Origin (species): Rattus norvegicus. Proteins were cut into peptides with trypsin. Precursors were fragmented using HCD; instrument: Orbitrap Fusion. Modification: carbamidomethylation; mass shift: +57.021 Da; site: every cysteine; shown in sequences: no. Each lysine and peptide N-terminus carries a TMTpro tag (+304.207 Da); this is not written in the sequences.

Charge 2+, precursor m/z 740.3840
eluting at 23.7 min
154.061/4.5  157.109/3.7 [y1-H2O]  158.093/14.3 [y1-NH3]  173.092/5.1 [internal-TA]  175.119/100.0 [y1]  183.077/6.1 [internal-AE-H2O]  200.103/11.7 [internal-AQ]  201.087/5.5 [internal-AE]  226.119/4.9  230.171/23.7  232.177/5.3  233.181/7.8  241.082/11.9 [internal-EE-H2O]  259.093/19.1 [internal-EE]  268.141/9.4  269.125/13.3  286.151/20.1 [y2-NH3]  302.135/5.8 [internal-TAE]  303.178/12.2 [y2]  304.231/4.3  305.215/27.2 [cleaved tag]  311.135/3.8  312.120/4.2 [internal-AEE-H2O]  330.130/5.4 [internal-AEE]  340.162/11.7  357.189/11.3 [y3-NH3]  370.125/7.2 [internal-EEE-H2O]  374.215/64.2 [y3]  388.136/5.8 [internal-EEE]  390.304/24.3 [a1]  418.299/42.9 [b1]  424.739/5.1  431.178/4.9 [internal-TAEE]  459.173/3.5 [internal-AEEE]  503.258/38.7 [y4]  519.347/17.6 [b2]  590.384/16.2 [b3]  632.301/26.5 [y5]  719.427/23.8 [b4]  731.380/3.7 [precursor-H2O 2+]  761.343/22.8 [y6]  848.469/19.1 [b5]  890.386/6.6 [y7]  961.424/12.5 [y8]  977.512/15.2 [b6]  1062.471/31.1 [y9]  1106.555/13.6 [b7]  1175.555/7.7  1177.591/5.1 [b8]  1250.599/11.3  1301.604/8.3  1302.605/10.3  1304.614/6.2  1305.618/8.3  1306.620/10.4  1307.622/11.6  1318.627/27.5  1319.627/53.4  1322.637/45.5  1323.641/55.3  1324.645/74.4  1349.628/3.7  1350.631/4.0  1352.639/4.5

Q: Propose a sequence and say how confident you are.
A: LTAEEEEAQR
Certainty: 0.99